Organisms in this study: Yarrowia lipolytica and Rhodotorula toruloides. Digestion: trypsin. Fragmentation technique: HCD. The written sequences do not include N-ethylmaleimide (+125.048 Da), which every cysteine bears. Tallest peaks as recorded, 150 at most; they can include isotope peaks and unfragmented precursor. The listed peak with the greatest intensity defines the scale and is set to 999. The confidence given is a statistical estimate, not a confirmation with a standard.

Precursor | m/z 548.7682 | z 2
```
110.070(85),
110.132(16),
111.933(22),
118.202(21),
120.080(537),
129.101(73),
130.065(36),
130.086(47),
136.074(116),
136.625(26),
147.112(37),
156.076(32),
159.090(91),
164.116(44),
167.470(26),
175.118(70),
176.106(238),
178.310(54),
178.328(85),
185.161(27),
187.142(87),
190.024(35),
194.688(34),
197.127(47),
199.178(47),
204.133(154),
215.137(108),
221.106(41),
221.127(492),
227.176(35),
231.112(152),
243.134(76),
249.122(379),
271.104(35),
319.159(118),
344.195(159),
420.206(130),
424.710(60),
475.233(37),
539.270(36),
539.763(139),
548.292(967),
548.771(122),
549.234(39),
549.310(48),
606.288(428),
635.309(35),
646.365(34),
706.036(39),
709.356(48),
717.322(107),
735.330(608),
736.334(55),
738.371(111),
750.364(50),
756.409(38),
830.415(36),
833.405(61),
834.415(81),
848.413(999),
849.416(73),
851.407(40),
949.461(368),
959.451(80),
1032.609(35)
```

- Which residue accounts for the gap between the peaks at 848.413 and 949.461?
  The spacing of 101.048 matches threonine (T), whose residue mass is 101.048.

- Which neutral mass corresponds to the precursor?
  In daltons, 1095.522, from (m/z − 1.00728) × 2.

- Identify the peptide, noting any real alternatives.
  FTIEWTDGK (confidence 99%)

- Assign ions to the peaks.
  120.08 immonium F, 129.10 y1-H2O, 130.09 y1-NH3, 147.11 y1, 159.09 immonium W, 187.14 int. TI-CO, 197.13 int. TI-H2O, 204.13 y2, 215.14 int. TI, 221.13 a2, 231.11 b2-H2O, 243.13 int. IE, 249.12 b2, 319.16 y3, 344.20 b3-H2O, 420.21 y4, 424.71 y7^2+, 475.23 y8^2+, 539.76 precursor-H2O^2+, 548.77 precursor^2+, 606.29 y5, 717.32 y6-H2O, 735.33 y6, 736.33 y6 M+1, 848.41 y7, 849.42 y7 M+1, 949.46 y8

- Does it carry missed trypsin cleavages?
  It has none.

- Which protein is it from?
  DNA damage-binding protein CMR1 (FGENESH: predicted gene_7.409, A0A0K3CGR6, Rhodotorula toruloides), residues 885 to 893; it is shared, with other genes numbering 2.